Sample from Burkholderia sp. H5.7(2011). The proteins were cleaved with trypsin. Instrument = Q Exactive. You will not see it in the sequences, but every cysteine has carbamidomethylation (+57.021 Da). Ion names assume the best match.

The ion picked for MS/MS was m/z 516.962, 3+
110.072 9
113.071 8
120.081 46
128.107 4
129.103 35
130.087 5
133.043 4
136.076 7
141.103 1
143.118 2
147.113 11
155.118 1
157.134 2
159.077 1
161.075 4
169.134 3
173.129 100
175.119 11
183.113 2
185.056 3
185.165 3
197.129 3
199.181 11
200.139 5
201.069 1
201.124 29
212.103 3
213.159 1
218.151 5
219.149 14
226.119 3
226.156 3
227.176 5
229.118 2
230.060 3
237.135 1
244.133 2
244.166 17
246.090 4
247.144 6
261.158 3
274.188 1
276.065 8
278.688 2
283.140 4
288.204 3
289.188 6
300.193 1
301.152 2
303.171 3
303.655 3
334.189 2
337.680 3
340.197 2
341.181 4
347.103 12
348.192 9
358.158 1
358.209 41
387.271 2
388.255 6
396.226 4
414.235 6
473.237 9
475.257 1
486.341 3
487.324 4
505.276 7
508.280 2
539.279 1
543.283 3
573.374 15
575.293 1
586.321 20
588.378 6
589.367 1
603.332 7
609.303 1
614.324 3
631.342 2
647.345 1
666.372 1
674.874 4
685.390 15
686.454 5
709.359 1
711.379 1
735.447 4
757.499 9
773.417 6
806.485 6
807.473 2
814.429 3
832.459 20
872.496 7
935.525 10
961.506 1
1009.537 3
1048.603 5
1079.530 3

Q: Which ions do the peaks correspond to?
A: 147.113 -> y1 | 218.151 -> y2 | 289.188 -> y3 | 388.255 -> y4 | 487.324 -> y5 | 244.166 -> y5++ | 588.378 -> y6 | 735.447 -> y7 | 806.485 -> y8 | 935.525 -> y9 | 1048.603 -> y10 | 674.874 -> y13++ | 201.124 -> b2 | 814.429 -> b8 | 961.506 -> b9 | 666.372 -> b13++ | 129.103 -> y1-H2O | 130.087 -> y1-NH3 | 200.139 -> y2-H2O | 183.113 -> b2-H2O | 173.129 -> a2 | 300.193 -> internal-TVV | 301.152 -> internal-GDK | 348.192 -> internal-FTV | 414.235 -> internal-GDKL | 120.081 -> imm(F)

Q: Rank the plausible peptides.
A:
- TVGDKLEAFTVVAAK | confident, 99%

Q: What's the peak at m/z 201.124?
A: Peak at m/z 201.124, assigned b2: the first 2 residues (TV), charge 1+.

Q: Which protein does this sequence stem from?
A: Alkyl hydroperoxide reductase C (DM43_3927, A0AA88Z3X9, Burkholderia cepacia), residues 3 to 17 (other genes whose proteins hold it: 7).

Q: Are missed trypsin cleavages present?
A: Uncut after K5; total 1.

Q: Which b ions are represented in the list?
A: b2, b8, b9 and b13.